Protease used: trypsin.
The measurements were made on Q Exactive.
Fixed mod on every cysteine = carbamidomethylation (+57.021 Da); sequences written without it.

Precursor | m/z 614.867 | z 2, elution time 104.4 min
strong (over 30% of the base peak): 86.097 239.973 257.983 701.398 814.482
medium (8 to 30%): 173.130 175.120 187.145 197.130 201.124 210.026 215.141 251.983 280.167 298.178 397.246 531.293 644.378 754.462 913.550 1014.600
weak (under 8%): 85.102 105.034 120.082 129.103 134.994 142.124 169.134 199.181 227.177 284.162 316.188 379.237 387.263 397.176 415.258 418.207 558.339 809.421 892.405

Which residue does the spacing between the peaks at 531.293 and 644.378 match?
Difference 113.085, in line with leucine or isoleucine (L/I) (residue mass 113.084).

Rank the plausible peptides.
LTTVLGILQDR (99%)

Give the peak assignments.
ion	m/z
imm(L/I)	86.097
TV-28 internal	173.130
y(1)	175.120
a(2)	187.145
b(2)-18	197.130
IL-28 internal	199.181
TV internal	201.124
b(2)	215.141
IL internal	227.177
b(3)-18	298.178
b(3)	316.188
a(4)	387.263
b(4)-18	397.246
b(4)	415.258
y(3)	418.207
y(4)	531.293
y(5)	644.378
y(6)	701.398
y(7)	814.482
y(8)	913.550
y(9)	1014.600

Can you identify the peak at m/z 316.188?
Assignment for m/z 316.188: b(3), i.e. the first 3 residues (LTT), charge 1+.

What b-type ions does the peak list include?
b2, b3 and b4.

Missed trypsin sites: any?
None present.